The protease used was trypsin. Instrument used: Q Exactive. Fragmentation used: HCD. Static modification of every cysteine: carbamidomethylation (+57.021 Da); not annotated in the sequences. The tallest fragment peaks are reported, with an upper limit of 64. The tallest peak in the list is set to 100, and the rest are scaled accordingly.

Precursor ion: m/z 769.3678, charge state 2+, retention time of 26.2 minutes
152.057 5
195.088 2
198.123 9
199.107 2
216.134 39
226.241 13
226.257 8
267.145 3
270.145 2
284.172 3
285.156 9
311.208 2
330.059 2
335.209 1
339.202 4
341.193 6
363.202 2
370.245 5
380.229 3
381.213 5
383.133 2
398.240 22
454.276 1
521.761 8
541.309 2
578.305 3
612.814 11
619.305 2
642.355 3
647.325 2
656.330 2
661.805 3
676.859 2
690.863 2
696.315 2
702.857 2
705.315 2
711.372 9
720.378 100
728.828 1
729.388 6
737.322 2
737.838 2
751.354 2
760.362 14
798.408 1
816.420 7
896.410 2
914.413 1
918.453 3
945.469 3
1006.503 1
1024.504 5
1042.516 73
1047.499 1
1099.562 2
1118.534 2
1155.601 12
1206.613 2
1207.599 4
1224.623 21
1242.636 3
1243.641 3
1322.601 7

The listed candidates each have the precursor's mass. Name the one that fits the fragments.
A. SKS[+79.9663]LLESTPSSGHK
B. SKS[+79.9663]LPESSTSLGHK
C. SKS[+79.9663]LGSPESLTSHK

Chosen: B (SKS[+79.9663]LPESSTSLGHK). Per candidate, the matched b and y ions number 11 for A, 17 for B and 11 for C.

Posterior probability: 0.99
Annotation:
720.378: precursor-98^2
1042.516: y10
216.134: b2
398.240: b4-98
1224.623: y12-98
760.362: precursor-18^2
1155.601: y11
612.814: y12-98^2
285.156: b3-98
711.372: b7-98
198.123: b2-18
521.761: y10^2
816.420: y8
1322.601: y12
341.193: y3
729.388: y7
1024.504: y10-18
267.145: y2-17
284.172: y2
642.355: y6
945.469: y9
578.305: y11^2
661.805: y12^2
696.315: b13^2
383.133: b3
541.309: y5
195.088: int GH
1099.562: b11-98
199.107: b2-17
676.859: y13-98^2
647.325: b13-98^2
454.276: y4